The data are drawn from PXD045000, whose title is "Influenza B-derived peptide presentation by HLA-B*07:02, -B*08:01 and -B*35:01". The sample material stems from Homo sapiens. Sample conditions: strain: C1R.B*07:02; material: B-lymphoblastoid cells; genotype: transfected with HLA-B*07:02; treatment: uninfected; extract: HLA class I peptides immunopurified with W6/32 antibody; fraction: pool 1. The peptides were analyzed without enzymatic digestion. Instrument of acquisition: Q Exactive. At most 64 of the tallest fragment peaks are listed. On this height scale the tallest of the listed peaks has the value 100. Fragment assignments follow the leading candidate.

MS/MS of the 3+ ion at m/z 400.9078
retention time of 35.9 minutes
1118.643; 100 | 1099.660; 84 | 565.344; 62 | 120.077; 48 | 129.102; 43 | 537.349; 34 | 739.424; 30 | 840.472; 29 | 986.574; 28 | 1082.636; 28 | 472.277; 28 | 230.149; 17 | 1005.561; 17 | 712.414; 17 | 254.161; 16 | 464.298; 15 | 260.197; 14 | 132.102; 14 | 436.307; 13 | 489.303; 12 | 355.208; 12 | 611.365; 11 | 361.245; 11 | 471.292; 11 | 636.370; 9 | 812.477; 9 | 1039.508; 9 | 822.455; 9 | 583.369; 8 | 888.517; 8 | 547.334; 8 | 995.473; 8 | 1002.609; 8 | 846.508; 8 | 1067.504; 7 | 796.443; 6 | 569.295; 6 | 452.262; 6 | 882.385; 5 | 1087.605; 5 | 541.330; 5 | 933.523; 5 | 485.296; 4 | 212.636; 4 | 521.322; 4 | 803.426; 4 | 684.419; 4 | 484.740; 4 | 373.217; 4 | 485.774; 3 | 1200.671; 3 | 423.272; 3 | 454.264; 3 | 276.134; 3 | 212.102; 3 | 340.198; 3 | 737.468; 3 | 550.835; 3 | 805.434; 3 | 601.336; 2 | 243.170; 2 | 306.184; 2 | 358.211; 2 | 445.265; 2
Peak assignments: 132.102 y1+ +L, 260.197 y2+ +K, 361.245 y3+ +T, 489.303 y4+ +Q, 636.370 y5+ +F, 846.508 y7+ +PL, 1002.609 y8+ +R, 1099.660 y9+ +P, 355.208 b3+ +TPR, 452.262 b4+ +P, 565.344 b5+ +L, 712.414 b6+ +F, 840.472 b7+ +Q, 243.170 y2-NH3+, 471.292 y4-H2O+, 472.277 y4-NH3+, 1082.636 y9-NH3+, 541.330 y9-H2O++, 547.334 b5-H2O+, 822.455 b7-H2O+, 537.349 a5+, 684.419 a6+, 812.477 a7+, 230.149 int(TK), 254.161 int(PR), 276.134 int(FQ), 358.211 int(PLF), 464.298 int(PRPL), 611.365 int(PRPLF), 739.424 int(PRPLFQ)
Putative peptide: TPRPLFQTKL
Estimated confidence: 99%
PTMs: none; Elemental formula: C56H93N15O14; Calculated monoisotopic mass: 1199.7026 Da; Matched intensity: 58%; Bond coverage: 9 of 9; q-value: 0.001; Taxon: Homo sapiens; Residues whose order the peaks leave open: none